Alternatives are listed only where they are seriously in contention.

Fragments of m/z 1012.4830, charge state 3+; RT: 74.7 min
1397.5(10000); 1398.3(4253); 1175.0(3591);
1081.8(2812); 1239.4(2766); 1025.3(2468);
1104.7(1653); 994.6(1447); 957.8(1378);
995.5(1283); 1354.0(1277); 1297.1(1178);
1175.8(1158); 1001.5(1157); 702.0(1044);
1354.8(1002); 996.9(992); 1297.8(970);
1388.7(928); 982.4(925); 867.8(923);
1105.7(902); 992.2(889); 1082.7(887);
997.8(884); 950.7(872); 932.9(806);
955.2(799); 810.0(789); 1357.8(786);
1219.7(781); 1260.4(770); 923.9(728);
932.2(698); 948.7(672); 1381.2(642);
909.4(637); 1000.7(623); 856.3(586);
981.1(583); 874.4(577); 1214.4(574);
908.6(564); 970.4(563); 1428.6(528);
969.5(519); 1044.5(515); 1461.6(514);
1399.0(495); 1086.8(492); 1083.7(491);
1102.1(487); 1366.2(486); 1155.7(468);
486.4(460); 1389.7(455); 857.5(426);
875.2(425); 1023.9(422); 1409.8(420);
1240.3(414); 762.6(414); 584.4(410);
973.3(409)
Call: IESNDEWISVEDSEGKLPVFEQIDEK - very high
Molecular formula: C133H203N31O50
Calculated monoisotopic mass: 3034.4295 Da
Mass error: -0.8 ppm
Matched intensity: 47%
Cleavages seen: 13 of 25
From protein: Glycosyl hydrolase family 67 N-terminus (SAMN02745229_03857, A0A1M6F6W8)
Location: 710-735
Organism: Butyrivibrio fibrisolvens
Labelled peaks:
m/z 702.0: y12++
m/z 810.0: y14++
m/z 856.3: b7-H2O
m/z 867.8: y15++
m/z 874.4: b7
m/z 908.6: y7
m/z 969.5: b8-H2O
m/z 970.4: b8-NH3
m/z 1025.3: y18++
m/z 1081.8: y19++
m/z 1104.7: y9
m/z 1105.7: y9 isotope
m/z 1175.0: y20++
m/z 1239.4: y21++
m/z 1297.1: y22++
m/z 1354.0: y23++
m/z 1397.5: y24++
m/z 1461.6: y25++

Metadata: The digestion used trypsin. Tandem mass spectra were obtained by CID. Fragments were measured at unit resolution, so match them within 0.5 m/z.